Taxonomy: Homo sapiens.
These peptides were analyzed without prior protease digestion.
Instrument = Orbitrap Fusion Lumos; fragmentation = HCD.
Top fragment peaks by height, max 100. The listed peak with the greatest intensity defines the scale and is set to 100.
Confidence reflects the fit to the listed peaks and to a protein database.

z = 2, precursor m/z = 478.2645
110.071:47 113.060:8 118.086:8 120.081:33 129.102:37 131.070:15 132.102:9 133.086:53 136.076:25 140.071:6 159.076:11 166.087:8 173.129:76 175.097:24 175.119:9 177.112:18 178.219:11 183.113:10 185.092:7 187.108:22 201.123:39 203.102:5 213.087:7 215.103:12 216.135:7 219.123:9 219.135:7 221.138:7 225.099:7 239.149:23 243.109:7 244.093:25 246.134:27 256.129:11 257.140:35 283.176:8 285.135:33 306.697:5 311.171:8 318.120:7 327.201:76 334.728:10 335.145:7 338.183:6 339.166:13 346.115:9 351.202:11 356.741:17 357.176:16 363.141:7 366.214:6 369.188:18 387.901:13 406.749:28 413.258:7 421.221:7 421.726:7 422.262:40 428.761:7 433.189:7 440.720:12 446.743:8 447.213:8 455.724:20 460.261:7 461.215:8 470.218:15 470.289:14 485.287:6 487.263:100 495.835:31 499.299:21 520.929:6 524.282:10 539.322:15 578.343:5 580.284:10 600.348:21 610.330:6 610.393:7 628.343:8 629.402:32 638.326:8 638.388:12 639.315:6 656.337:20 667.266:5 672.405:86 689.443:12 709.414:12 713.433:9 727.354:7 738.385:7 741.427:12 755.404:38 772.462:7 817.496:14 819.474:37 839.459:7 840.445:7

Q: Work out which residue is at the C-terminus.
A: V (valine).

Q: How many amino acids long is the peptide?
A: The peptide is 9 residues long.

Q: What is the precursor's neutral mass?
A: Using (m/z − 1.00728) × 2, the mass is 954.514 Da.

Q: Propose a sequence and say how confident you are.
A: TVVSSIHNV (confidence 0.95)

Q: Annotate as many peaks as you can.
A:
110.071  immonium H
118.086  y1
173.129  a2
183.113  b2-H2O
201.123  b2
215.103  y2-NH3
369.188  y3
638.326  y6-H2O
639.315  y6-NH3
656.337  y6
738.385  y7-NH3
755.404  y7
Likely also present: ENLLPASGR, 2+, precursor 478.76. Ions: y1 175.119, b2 244.093, b3 357.176, y5 487.263, y6 600.348, y7 713.433